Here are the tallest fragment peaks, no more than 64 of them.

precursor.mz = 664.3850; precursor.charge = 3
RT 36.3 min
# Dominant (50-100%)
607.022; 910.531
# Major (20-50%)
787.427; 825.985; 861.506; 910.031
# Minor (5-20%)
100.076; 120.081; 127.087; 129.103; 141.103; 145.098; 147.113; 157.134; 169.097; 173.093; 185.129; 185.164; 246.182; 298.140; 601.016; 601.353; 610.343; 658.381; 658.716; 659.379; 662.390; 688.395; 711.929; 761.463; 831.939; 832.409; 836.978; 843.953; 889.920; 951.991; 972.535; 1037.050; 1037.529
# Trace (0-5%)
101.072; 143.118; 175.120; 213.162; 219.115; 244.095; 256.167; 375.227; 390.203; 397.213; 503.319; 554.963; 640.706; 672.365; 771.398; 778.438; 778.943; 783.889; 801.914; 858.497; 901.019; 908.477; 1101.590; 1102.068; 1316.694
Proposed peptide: ATPAEVVHRVESLVKEVK
Reliability: very strong, 99%
Elemental formula: C88H151N25O27; Theoretical neutral mass: 1990.1211 Da; Matched intensity: 57%; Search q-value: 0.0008; Protein match: Alanine--tRNA ligase (alaS, A0A1M6ID53); Stretches of unproven order: H8-V14
Fragment ions: 129.103 y1-H2O | 145.098 a2 | 147.113 y1 | 173.093 b2 | 246.182 y2 | 298.140 int. PAE | 375.227 y3 | 397.213 int. PAEV | 503.319 y4 | 607.022 y16 3+ | 640.706 y17 3+ | 658.381 parent-H2O 3+ | 658.716 parent-H2O 3+ isotope | 662.390 y11 2+ | 711.929 y12 2+ | 761.463 y13 2+ | 825.985 y14 2+ | 861.506 y15 2+ | 901.019 y16-H2O 2+ | 910.031 y16 2+ | 910.531 y16 2+ isotope
Apparently also in the isolation window: GADLNGLAELVEK, 2+, precursor 664.86. Ions: 244.095 b3 | 688.395 y6 | 858.497 y8 | 972.535 y9

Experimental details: The sample was sourced from Desulfofundulus sp. TPOSR. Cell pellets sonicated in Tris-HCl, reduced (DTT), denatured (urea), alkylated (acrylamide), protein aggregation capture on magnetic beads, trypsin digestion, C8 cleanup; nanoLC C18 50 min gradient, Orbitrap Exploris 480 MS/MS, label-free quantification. Experimental condition: strain: TPOSR (DSM 110707); genome: GCF_011393055.1; material: cells; treatment: lactate (20 mM) as electron donor; time: mid-exponential phase. Protein digestion was performed with trypsin. Acquired on Orbitrap Exploris 480 with HCD.